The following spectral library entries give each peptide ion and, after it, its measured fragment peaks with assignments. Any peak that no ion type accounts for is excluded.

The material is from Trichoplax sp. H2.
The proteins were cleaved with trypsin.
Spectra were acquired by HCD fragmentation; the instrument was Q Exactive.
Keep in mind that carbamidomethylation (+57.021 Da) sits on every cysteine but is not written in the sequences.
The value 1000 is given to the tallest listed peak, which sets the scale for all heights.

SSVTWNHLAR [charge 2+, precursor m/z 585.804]
86.097(231) "imm L/I"; 110.071(175) "imm H"; 147.076(463) "a2"; 159.091(309) "imm W"; 159.113(266) "int(SV-CO)"; 173.129(104) "int(VT-CO)"; 175.071(636) "b2"; 175.119(602) "y1"; 187.107(61) "int(SV)"; 201.123(250) "int(VT)";
246.155(347) "y2"; 251.149(54) "int(HL)"; 256.129(713) "b3-H2O"; 260.138(183) "int(TW-CO)"; 274.139(189) "b3"; 288.133(109) "int(TW)"; 357.175(188) "b4-H2O"; 359.241(299) "y3"; 375.187(242) "b4"; 390.200(93) "y6-NH3^2+";
398.714(171) "y6^2+"; 449.237(583) "y7^2+"; 496.296(477) "y4"; 543.254(66) "b5-H2O"; 610.339(1000) "y5"; 796.417(900) "y6"; 897.465(973) "y7"; 996.525(98) "y8"
Chance of being right: 0.99